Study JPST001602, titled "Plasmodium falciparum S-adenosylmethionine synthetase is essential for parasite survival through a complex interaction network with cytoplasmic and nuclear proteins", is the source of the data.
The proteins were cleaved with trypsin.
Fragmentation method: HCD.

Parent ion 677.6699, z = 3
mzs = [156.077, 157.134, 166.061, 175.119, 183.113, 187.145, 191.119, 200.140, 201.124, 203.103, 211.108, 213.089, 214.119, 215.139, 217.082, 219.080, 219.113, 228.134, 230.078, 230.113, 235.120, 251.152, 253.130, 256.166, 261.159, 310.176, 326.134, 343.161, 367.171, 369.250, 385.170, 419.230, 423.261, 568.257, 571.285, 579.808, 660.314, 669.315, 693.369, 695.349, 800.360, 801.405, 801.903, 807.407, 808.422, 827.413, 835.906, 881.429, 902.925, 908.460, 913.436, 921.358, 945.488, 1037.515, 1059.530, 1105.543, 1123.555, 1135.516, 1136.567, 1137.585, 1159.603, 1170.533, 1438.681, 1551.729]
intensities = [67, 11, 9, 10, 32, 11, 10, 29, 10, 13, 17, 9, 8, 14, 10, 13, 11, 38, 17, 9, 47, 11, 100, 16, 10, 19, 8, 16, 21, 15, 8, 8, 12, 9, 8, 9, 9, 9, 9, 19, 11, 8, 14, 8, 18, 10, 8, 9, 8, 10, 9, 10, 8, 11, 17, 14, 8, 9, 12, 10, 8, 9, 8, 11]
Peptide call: LNDSSENLVNHINTINPH
Match confidence: almost certain
PTMs: none | Formula: C85H135N27O31 | Calculated mass: 2029.9817 Da | Explained intensity: 59% | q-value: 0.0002
Ions assigned: {"y(1)": 156.077, "internal TI-28": 187.145, "a(2)": 200.140, "b(2)-17": 211.108, "internal VN": 214.119, "internal TI": 215.139, "internal SE": 217.082, "b(2)": 228.134, "internal ND": 230.078, "y(2)-18": 235.120, "internal HI": 251.152, "y(2)": 253.130, "b(3)-17": 326.134, "b(3)": 343.161, "y(3)": 367.171, "y(10)-17^2": 571.285, "y(10)^2": 579.808, "b(12)-17^2": 660.314, "y(12)^2": 693.369, "y(6)": 695.349, "y(14)^2": 801.405, "y(14)^2+i": 801.903, "y(7)": 808.422, "y(15)-18^2": 835.906, "b(16)-17^2": 881.429, "y(8)": 945.488, "y(9)": 1059.530, "b(14)": 1551.729}